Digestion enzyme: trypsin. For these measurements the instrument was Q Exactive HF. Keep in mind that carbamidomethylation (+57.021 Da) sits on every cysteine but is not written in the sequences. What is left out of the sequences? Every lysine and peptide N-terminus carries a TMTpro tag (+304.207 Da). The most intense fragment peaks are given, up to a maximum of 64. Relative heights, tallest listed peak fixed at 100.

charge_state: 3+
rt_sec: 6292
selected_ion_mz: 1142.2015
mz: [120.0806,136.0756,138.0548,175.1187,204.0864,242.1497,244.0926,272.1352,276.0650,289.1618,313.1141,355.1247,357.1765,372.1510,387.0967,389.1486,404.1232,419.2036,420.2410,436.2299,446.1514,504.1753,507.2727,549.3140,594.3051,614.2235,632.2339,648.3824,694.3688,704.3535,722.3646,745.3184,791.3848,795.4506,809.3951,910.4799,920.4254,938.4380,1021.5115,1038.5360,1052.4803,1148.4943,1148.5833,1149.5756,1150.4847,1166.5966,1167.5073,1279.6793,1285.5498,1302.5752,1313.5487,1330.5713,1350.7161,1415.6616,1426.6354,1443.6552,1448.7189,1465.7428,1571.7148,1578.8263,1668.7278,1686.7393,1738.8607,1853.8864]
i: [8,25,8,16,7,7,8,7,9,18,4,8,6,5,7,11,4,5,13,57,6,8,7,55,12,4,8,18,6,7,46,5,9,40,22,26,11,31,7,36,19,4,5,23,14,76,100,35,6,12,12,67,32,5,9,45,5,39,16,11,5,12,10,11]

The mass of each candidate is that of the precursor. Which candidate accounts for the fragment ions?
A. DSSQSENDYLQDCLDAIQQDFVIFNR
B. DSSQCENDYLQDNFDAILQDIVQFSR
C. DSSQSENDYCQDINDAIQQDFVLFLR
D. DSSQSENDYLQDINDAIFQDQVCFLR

Option A: DSSQSENDYLQDCLDAIQQDFVIFNR. Compare the matched b and y ions: 27 for A, 5 for B, 11 for C and 16 for D.

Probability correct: 0.99
Assigned peaks: 1167.5073 -> b8, 1166.5966 -> y9, 1330.5713 -> b9, 436.2299 -> y3, 549.3140 -> y4, 722.3646 -> b4, 1443.6552 -> b10, 795.4506 -> y6, 1465.7428 -> y12, 1038.5360 -> y8, 1279.6793 -> y10, 1350.7161 -> y11, 938.4380 -> b6, 910.4799 -> y7, 136.0756 -> Imm-Y, 1149.5756 -> y9-NH3, 809.3951 -> b5, 1052.4803 -> b7, 648.3824 -> y5, 289.1618 -> y2, 1571.7148 -> b11, 175.1187 -> y1, 1150.4847 -> b8-NH3, 420.2410 -> b1, 1313.5487 -> b9-NH3, 594.3051 -> b3, 1686.7393 -> b12, 1302.5752 -> a9, 1578.8263 -> y13, 389.1486 -> int(DCL), 920.4254 -> b6-H2O, 1853.8864 -> y15, 1738.8607 -> y14, 276.0650 -> int(DC), 791.3848 -> b5-H2O, 1426.6354 -> b10-NH3, 120.0806 -> Imm-F, 244.0926 -> int(EN), 504.1753 -> int(DCLD), 704.3535 -> b4-H2O, 272.1352 -> y2-NH3, 1021.5115 -> y8-NH3, 507.2727 -> b2, 242.1497 -> int(LQ), 446.1514 -> int(SEND), 694.3688 -> a4, 357.1765 -> int(LQD), 1148.5833 -> y9-H2O, 419.2036 -> y3-NH3, 1415.6616 -> a10, 1448.7189 -> y12-NH3, 1668.7278 -> b12-H2O, 372.1510 -> int(QQD), 404.1232 -> int(QDC)